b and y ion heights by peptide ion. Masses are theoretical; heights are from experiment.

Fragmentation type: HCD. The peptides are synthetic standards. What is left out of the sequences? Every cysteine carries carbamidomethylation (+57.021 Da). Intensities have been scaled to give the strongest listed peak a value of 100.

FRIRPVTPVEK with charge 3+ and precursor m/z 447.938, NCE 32
147.11;39 <y1>
236.64;1 <y4²⁺>
276.16;8 <y2>
287.18;6 <b4²⁺>
304.18;3 <b2>
375.22;1 <y3>
385.25;5 <b6²⁺>
417.26;1 <b3>
435.77;67 <b7²⁺>
463.28;3 <y8²⁺>
472.28;6 <y4>
484.30;10 <b8²⁺>
533.83;76 <b9²⁺>
597.87;1 <y10²⁺>
598.35;100 <b10²⁺>
769.45;2 <y7>
967.58;1 <b8>

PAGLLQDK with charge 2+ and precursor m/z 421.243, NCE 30
147.11;16 <y1>
169.10;35 <b2>
226.12;20 <b3>
262.14;19 <y2>
339.20;16 <b4>
390.20;19 <y3>
452.29;7 <b5>
503.28;26 <y4>
580.35;2 <b6>
616.37;8 <y5>
673.39;86 <y6>
695.37;4 <b7>
744.43;100 <y7>

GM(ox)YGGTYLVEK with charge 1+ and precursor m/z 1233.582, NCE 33
147.11;8 <y1>
205.06;18 <b2>
276.16;36 <y2>
368.13;19 <b3>
375.22;46 <y3>
425.15;8 <b4>
482.17;8 <b5>
488.31;100 <y4>
583.22;22 <b6>
651.37;83 <y5>
746.28;20 <b7>
752.42;24 <y6>
809.44;29 <y7>
859.37;17 <b8>
866.46;51 <y8>
958.43;15 <b9>
1029.53;39 <y9>

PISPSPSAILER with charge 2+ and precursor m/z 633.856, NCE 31
175.12;6 <y1>
211.14;41 <b2>
298.18;45 <b3>
304.16;1 <y2>
393.23;15 <y7²⁺>
417.25;3 <y3>
436.75;6 <y8²⁺>
482.26;1 <b5>
485.27;12 <y9²⁺>
528.79;22 <y10²⁺>
530.33;2 <y4>
601.37;2 <y5>
688.40;5 <y6>
785.45;31 <y7>
872.48;17 <y8>
969.54;92 <y9>
1056.57;100 <y10>
1169.65;10 <y11>

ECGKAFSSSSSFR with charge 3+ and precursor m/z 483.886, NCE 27
175.12;8 <y1>
205.11;1 <y3²⁺>
248.63;7 <y4²⁺>
290.08;7 <b2>
292.15;8 <y5²⁺>
322.19;12 <y2>
335.66;5 <y6²⁺>
347.15;1 <b6²⁺>
379.18;1 <y7²⁺>
409.22;46 <y3>
496.25;100 <y4>
552.28;2 <y10²⁺>
580.79;53 <y11²⁺>
583.28;99 <y5>
660.80;23 <y12²⁺>
670.32;61 <y6>
693.30;2 <b6>
757.35;32 <y7>
904.42;7 <y8>
975.45;12 <y9>

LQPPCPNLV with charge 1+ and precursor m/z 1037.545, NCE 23
242.15;1 <b2>
339.20;1 <b3>
436.26;1 <b4>
442.27;1 <y4>
596.29;3 <b5>
602.30;1 <y5>
699.35;1 <y6>
796.40;100 <y7>
807.38;1 <b7>
920.47;5 <b8>

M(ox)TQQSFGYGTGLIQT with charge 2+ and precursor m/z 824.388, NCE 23
120.07;4 <y1>
248.12;100 <y2>
249.09;10 <b2>
361.21;35 <y3>
377.15;11 <b3>
505.21;24 <b4>
592.24;16 <b5>
689.38;37 <y7>
739.31;14 <b6>
796.33;9 <b7>
852.45;9 <y8>
909.47;23 <y9>
959.39;47 <b8>
1117.46;18 <b10>
1143.57;11 <y11>
1174.48;29 <b11>
1287.57;37 <b12>
1400.65;38 <b13>

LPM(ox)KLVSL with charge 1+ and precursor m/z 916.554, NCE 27
211.14;5 <b2>
358.18;4 <b3>
486.27;46 <b4>
559.38;16 <y5>
599.36;67 <b5>
698.43;100 <b6>
706.42;10 <y6>
785.46;28 <b7>
803.47;17 <y7>

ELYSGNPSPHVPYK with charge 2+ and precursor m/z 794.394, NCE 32
147.11;13 <y1>
243.13;42 <b2>
310.18;17 <y2>
406.20;6 <b3>
407.23;100 <y3>
414.22;1 <y7²⁺>
462.75;9 <y8²⁺>
493.23;2 <b4>
506.30;13 <y4>
548.28;2 <y10²⁺>
550.25;1 <b5>
591.80;4 <y11²⁺>
643.36;5 <y5>
664.29;5 <b6>
673.33;6 <y12²⁺>
729.87;1 <y13²⁺>
740.41;28 <y6>
761.35;1 <b7>
827.44;6 <y7>
848.38;2 <b8>
924.49;62 <y8>
1038.54;9 <y9>
1082.49;16 <b10>
1095.56;20 <y10>
1181.56;14 <b11>
1182.59;36 <y11>
1345.65;15 <y12>
1441.67;2 <b13>

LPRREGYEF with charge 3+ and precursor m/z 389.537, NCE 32
166.09;100 <y1>
211.14;1 <b2>
262.18;5 <b4²⁺>
326.70;14 <b5²⁺>
355.21;59 <b6²⁺>
367.25;1 <b3>
436.74;79 <b7²⁺>
501.26;92 <b8²⁺>
523.35;1 <b4>
527.26;8 <y8²⁺>
709.41;4 <b6>

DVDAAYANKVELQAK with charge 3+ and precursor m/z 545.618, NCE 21
147.11;1 <y1>
215.10;29 <b2>
218.15;1 <y2>
294.67;1 <y5²⁺>
330.13;8 <b3>
344.21;1 <y6²⁺>
346.21;1 <y3>
401.17;3 <b4>
408.25;1 <y7²⁺>
459.29;1 <y4>
465.27;1 <y8²⁺>
472.20;2 <b5>
474.72;1 <b9²⁺>
500.79;3 <y9²⁺>
524.26;1 <b10²⁺>
582.32;11 <y10²⁺>
588.34;2 <y5>
617.84;14 <y11²⁺>
635.27;1 <b6>
653.36;15 <y12²⁺>
687.40;2 <y6>
710.88;100 <y13²⁺>
760.41;1 <y14²⁺>
815.50;1 <y7>
820.35;1 <b8>
929.54;1 <y8>
948.44;1 <b9>
1000.58;1 <y9>
1163.64;1 <y10>

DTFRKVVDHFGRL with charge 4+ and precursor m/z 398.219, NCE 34
132.10;3 <y1>
217.08;6 <b2>
246.65;6 <y4²⁺>
288.20;2 <y2>
315.18;37 <y5²⁺>
345.22;58 <y3>
372.69;16 <y6²⁺>
374.21;4 <b6²⁺>
409.58;5 <y10³⁺>
422.23;15 <y7²⁺>
423.75;4 <b7²⁺>
458.60;43 <y11³⁺>
471.76;6 <y8²⁺>
481.26;7 <b8²⁺>
492.29;100 <y4>
520.25;2 <b4>
549.79;5 <b9²⁺>
629.35;20 <y5>
648.35;6 <b5>
687.39;1 <y11²⁺>
744.38;10 <y6>
747.41;2 <b6>
843.45;3 <y7>
846.48;3 <b7>
961.51;1 <b8>

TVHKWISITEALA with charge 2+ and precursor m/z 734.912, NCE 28
201.12;10 <b2>
203.14;18 <y2>
274.18;5 <y3>
338.18;8 <b3>
598.33;31 <b10²⁺>
633.85;100 <b11²⁺>
634.85;20 <y11²⁺>
690.39;24 <b12²⁺>
765.44;14 <b6>
965.56;14 <b8>
1066.60;9 <b9>
1195.65;7 <b10>
1266.68;13 <b11>